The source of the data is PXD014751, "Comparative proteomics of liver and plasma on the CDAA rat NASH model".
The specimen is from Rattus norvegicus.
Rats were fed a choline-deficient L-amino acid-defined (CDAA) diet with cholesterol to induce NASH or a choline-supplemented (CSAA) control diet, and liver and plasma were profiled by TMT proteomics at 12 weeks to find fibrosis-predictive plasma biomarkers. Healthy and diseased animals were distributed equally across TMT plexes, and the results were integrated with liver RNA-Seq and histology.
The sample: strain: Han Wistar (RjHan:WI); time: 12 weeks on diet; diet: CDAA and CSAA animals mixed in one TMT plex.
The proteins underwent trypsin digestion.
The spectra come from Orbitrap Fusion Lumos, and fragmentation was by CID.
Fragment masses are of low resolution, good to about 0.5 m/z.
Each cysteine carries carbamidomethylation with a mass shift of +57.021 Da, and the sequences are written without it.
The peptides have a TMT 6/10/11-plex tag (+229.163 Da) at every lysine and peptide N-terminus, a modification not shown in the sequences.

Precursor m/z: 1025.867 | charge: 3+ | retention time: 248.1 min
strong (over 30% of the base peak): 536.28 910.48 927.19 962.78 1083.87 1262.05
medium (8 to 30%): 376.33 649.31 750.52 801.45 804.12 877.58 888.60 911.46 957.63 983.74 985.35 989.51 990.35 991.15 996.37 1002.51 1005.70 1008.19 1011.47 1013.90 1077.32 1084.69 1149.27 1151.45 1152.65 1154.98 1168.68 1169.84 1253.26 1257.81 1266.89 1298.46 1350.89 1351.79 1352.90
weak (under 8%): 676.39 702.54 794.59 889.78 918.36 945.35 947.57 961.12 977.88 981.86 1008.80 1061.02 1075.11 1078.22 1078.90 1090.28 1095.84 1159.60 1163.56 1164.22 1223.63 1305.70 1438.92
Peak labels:
| m/z | ion |
|---|---|
| 376.33 | y(1)+ |
| 536.28 | y(2)+ |
| 649.31 | y(3)+ |
| 676.39 | b(10)++ |
| 750.52 | y(4)+ |
| 804.12 | b(12)-H2O++ |
| 877.58 | b(13)++ |
| 888.60 | b(6)+ |
| 889.78 | b(6)+ isotope |
| 910.48 | y(5)+ |
| 911.46 | y(5)+ isotope |
| 927.19 | b(14)++ |
| 947.57 | a(7)+ |
| 957.63 | b(7)-H2O+ |
| 962.78 | b(15)++ |
| 1083.87 | b(17)++ |
| 1151.45 | y(17)++ |
| 1152.65 | y(7)+ |
| 1163.56 | b(18)++ |
| 1223.63 | y(8)+ |
| 1262.05 | b(20)-H2O++ |
| 1305.70 | y(9)-NH3+ |
| 1350.89 | b(21)++ |
| 1351.79 | b(10)+ |
| 1352.90 | b(10)+ isotope |
| 1438.92 | b(11)+ |
Candidates, best first:
#1 FVELGLSNYVSWEVAEICTLCK	99%
Mods: only the fixed ones | Explained intensity: 59% | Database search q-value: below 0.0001